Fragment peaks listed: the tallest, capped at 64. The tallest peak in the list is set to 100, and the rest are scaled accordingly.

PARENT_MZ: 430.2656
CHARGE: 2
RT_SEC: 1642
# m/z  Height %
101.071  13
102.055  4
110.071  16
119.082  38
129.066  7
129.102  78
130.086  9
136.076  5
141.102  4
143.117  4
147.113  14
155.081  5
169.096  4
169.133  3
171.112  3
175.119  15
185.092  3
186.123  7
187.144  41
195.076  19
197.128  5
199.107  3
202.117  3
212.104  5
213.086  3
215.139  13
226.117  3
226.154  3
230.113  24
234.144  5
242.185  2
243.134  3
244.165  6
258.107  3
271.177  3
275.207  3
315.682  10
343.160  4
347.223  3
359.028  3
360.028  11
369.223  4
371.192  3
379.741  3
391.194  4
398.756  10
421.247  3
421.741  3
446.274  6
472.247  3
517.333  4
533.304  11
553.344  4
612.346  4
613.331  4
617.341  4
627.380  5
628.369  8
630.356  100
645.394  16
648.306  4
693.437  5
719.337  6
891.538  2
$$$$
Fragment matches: {"y(1)": 147.113, "y(2)": 275.207, "y(4)": 517.333, "y(5)": 645.394, "y(6)++": 379.741, "b(2)": 215.139, "y(1)-H2O": 129.102, "y(1)-NH3": 130.086, "y(5)-H2O": 627.380, "y(5)-NH3": 628.369, "b(2)-H2O": 197.128, "a(2)": 187.144, "Q immonium": 101.071, "E immonium": 102.055}
Call: TLQELKK 99%
Modifications: none
Calculated monoisotopic mass: 858.5175 Da
Error: -1.0 ppm
Bond coverage: 5 of 6
From protein: Apolipoprotein B-100 (Apob, E9Q414)
Protein positions: 328-334
Precursor neutral mass: 858.517 Da
Order not fixed by the main ion series: E4-L5
Likely interfering peptide: KAAQPTPVKPPR (3+, m/z 430.59): y(1) 175.119, b(3) 271.177, y(3) 369.223, y(6) 693.437, y(8) 891.538

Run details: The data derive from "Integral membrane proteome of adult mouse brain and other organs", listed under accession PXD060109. This one is from Mus musculus. For digestion, trypsin was used.